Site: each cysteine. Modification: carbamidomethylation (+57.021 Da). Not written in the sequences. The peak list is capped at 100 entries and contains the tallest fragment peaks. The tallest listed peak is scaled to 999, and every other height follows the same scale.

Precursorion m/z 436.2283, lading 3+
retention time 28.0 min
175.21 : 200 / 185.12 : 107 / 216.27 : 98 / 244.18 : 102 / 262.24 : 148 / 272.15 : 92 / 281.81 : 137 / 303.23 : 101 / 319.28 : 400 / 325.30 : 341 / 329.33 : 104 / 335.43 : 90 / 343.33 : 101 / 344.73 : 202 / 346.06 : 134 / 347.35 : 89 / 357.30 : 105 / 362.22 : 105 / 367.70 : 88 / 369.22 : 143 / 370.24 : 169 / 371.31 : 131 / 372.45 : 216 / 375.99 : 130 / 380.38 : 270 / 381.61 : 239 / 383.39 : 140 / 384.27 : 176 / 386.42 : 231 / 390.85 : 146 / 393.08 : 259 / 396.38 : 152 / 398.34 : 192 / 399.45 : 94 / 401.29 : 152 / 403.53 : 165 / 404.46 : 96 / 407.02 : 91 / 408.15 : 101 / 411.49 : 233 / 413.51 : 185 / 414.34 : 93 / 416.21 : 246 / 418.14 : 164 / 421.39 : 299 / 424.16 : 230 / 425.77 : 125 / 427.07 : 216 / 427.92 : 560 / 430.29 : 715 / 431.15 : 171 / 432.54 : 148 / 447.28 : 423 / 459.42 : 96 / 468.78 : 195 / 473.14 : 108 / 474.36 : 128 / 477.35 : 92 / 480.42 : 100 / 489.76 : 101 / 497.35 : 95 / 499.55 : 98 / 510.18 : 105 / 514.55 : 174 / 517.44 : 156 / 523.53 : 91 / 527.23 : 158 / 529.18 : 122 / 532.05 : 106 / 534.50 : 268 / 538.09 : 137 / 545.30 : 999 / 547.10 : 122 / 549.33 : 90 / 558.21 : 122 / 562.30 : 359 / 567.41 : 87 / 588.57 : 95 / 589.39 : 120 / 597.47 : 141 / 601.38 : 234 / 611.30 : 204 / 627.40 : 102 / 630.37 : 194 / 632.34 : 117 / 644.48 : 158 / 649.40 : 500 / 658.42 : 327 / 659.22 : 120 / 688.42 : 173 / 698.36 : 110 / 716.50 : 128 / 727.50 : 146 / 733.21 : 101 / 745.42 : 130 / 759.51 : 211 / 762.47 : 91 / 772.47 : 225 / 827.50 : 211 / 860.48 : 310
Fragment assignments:
175.21: y1 +R
262.24: y2 +S
319.28: y3 +G
447.28: y4 +K
562.30: y5 +D
649.40: y6 +S
325.30: y6++
762.47: y7 +L
416.21: b4
545.30: b5 +E
658.42: b6 +L
745.42: b7 +S
860.48: b8 +D
523.53: b10++ +KG
244.18: y2-H2O
Proposed sequence: GRTTELSDKGSR
Posterior probability: 0.99
Other contenders: none
Modifications: none | Elemental formula: C51H91N19O21 | Monoisotopic mass: 1305.6637 Da | Explained intensity: 26% | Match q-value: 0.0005 | Protein's organism: Pogona vitticeps | Measured neutral mass: 1305.663 Da

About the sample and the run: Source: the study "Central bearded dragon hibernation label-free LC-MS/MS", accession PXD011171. Derived from Pogona vitticeps. The digesting enzyme was trypsin. For these measurements the instrument was Orbitrap Fusion Lumos. Fragment masses are of low resolution, good to about 0.5 m/z.